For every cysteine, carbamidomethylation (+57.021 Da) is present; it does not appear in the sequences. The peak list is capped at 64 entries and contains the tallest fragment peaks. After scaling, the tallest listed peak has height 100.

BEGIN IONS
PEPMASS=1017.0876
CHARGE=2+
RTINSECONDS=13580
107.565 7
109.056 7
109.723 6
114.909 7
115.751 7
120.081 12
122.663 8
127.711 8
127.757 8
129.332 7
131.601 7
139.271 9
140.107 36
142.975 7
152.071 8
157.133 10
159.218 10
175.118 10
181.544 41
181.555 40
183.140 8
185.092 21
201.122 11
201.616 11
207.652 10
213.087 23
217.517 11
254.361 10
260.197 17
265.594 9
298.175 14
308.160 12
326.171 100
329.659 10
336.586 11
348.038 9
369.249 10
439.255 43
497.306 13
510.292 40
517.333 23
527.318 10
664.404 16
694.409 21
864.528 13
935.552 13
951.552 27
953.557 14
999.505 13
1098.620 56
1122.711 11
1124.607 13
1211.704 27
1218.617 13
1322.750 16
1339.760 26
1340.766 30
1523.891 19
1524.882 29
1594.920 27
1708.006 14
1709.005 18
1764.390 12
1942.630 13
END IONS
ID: DPIIAK(prop)QLFSSLFSGILK (highly likely, 90%)
PTMs: propionylation on K6
Molecular formula: C97H157N21O26
Precursor mass error: -0.1 ppm
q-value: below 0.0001
Protein: DNA-dependent protein kinase catalytic subunit (PRKDC, P78527)
Residues the ladder does not order: D1-P2, S10-L12, S14-I16, L17-K18
Identified fragments: 260.197: y2, 517.333: y5, 664.404: y6, 951.552: y9, 1098.620: y10, 1211.704: y11, 1339.760: y12, 1523.891: y13, 1594.920: y14, 1708.006: y15, 213.087: b2, 326.171: b3, 439.255: b4, 510.292: b5, 694.409: b6, 935.552: b8, 308.160: b3-H2O, 185.092: a2, 298.175: a3, 201.122: int(SL), 369.249: int(IAK(prop)), 497.306: int(IAK(prop)Q), 120.081: immonium F, 1340.766: y12 iso1, 1524.882: y13 iso1, 1709.005: y15 iso1

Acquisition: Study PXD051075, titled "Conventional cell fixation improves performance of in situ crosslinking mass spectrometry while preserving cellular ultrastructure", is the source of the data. Species in the dataset: Escherichia coli and Homo sapiens. Recorded for this sample: strain: A549; material: cells; treatment: 4% formaldehyde fixation; dose: 1 mM labeling reagent; time: 30 min labeling; medium: Ham's F-12K with 10% FBS. Digestion of the proteins employed trypsin. The mass spectrometer used was Orbitrap Eclipse, with HCD as the fragmentation method.